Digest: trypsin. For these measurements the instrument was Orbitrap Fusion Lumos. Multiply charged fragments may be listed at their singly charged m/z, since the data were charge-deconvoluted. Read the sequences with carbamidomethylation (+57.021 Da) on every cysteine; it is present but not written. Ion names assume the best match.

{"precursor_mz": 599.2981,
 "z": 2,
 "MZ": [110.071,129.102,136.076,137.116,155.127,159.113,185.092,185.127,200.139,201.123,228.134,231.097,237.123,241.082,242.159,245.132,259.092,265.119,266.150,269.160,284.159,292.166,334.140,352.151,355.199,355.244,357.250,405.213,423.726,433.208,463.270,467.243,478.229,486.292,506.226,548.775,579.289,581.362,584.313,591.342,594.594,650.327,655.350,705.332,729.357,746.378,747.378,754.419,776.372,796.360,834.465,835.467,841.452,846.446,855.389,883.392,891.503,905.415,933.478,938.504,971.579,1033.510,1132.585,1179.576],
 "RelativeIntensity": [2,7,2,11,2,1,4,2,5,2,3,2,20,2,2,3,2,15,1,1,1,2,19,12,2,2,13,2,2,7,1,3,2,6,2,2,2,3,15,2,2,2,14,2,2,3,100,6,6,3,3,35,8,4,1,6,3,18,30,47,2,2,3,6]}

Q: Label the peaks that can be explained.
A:
  185.13 y1
  579.29 y4
  650.33 y5
  747.38 y6
  846.45 y7
  423.73 y7++
  933.48 y8
  467.24 y8++
  548.78 y9++
  265.12 b2
  352.15 b3
  334.14 b3-H2O
  433.21 b4-H2O
  237.12 a2
  266.15 int. SVP-H2O
  284.16 int. SVP
  355.20 int. SVPA
  110.07 imm. H
  136.08 imm. Y

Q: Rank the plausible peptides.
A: TYSVPAHQER(+10)
Conf.: 99%

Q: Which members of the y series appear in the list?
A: y1, y4, y5, y6, y7, y8 and y9.

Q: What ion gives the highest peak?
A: The peak at m/z 747.378 is assigned to y6, which represents the last 6 residues (PAHQER), charge 1+.